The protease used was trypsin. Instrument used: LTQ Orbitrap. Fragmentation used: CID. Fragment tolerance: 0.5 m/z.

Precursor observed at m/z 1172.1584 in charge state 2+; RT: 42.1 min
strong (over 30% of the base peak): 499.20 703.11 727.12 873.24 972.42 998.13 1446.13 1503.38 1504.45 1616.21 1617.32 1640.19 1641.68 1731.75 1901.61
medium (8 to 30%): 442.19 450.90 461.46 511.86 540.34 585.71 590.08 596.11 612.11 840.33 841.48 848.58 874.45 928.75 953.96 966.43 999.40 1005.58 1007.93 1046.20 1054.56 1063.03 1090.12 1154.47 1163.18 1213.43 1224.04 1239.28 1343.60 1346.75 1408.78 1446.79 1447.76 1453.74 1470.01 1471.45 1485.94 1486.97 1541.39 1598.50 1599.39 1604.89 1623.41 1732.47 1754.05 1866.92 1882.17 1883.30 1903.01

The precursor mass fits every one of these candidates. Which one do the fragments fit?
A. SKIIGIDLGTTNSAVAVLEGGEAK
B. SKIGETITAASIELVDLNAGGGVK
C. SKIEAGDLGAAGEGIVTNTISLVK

Answer: A

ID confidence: 90%
Explained peaks: 442.19 b4, 499.20 b5, 590.08 y6, 612.11 b6, 703.11 y7, 727.12 b7, 840.33 b8, 873.24 y9, 972.42 y10, 998.13 b10, 1007.93 y21++, 1163.18 prec-H2O++, 1213.43 b12, 1503.38 y16, 1504.45 y16 isotope, 1731.75 y18, 1901.61 y20